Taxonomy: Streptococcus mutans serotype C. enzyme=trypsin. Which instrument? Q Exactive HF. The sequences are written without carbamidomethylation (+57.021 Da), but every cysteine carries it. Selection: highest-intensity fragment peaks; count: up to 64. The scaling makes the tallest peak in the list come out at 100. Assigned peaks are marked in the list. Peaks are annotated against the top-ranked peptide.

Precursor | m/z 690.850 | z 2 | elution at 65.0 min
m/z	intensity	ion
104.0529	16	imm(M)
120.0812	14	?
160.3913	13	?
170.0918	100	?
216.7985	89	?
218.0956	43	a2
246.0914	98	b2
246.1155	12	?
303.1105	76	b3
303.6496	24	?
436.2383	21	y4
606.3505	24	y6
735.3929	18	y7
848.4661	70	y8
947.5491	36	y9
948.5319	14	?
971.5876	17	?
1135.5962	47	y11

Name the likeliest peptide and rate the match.
NMGMVIEGISTTK (prob. 0.99)

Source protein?
Glycerol-3-phosphate dehydrogenase [NAD(P)+] (gpsA, Q93D83), residues 278 to 290.

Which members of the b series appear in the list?
b2 and b3.